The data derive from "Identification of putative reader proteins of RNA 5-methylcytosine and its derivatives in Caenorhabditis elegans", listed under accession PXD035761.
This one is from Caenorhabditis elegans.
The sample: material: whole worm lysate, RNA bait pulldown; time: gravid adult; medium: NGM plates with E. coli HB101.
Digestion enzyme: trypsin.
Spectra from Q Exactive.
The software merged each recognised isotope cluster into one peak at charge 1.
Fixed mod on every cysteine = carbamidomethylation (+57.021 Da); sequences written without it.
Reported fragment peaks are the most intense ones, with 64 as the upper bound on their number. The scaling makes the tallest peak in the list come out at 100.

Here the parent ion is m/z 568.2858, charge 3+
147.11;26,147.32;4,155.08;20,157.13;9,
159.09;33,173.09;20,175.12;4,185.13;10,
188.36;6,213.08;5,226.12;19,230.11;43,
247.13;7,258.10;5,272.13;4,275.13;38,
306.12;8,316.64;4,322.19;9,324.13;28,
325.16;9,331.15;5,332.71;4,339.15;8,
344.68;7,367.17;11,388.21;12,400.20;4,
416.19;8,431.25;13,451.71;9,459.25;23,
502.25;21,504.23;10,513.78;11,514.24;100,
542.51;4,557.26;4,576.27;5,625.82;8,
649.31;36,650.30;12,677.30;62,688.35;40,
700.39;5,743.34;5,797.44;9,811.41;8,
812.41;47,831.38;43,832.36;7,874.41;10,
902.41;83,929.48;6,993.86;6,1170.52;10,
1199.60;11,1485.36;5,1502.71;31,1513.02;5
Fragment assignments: 230.11: y2, 367.17: y3, 504.23: y4, 688.35: y6, 344.68: y6^2+, 929.48: y9, 513.78: y10^2+, 272.13: b2, 400.20: b3, 514.24: b4, 677.30: b5, 339.15: b5^2+, 831.38: b7, 416.19: b7^2+, 902.41: b8, 451.71: b8^2+, 1199.60: b11, 213.08: y2-NH3, 649.31: a5, 874.41: a8, 155.08: PG internal, 157.13: AI-CO internal, 185.13: AI internal, 226.12: PGA internal, 247.13: HH-CO internal, 275.13: HH internal, 322.19: AIH internal, 388.21: IHH internal, 459.25: AIHH internal
Candidates:
1) RDQNYPGAIAIHHPN, probability 99%
Modified residues: none
Formula: C74H111N25O22
Share of listed intensity explained: 65%
Backbone bonds with an ion: 11 of 14
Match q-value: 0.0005
Protein match: Protease 1 (P15636)
Precursor neutral mass: 1701.836 Da
Peptide ends: one end was not made by the enzyme
Order not fixed by the main ion series: R1-D2, A10-I11, P14-N15